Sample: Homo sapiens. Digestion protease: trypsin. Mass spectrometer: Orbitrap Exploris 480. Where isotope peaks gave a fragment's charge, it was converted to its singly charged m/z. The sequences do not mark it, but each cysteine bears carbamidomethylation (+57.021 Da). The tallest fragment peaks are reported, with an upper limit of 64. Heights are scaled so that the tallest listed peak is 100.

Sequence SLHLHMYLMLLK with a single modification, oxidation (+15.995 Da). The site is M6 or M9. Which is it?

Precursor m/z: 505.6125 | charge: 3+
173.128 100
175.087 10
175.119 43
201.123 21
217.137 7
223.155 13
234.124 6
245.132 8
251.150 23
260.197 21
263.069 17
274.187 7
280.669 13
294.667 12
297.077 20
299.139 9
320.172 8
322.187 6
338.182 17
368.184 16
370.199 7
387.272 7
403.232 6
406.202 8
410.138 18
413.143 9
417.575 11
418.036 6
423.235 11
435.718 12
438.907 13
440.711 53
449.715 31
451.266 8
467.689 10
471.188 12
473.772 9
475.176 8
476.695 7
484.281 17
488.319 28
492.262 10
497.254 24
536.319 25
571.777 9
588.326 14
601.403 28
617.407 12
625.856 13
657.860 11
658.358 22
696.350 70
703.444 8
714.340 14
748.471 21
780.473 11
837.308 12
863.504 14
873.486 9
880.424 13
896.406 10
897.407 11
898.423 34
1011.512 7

The evidence from b6^2 at 368.184, b7^2 at 449.715 and b7 at 898.423 fits M6 and not M9. Result: site M6, SLHLHM(+15.99)YLMLLK.

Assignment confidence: 99%
Ion assignments: 173.128 (a2), 440.711 (b7-H2O^2), 898.423 (b7), 449.715 (b7^2), 497.254 (b8-H2O^2), 260.197 (y2), 201.123 (b2), 484.281 (parent-CH4SO^3), 338.182 (b3), 368.184 (b6^2), 863.504 (y7-CH4SO), 588.326 (b5), 438.907 (y10^3), 625.856 (y10-CH4SO^2), 294.667 (b5^2), 617.407 (y5), 657.860 (y10^2), 780.473 (y6), 571.777 (b9^2), 320.172 (b3-H2O), 451.266 (b4), 1011.512 (b8)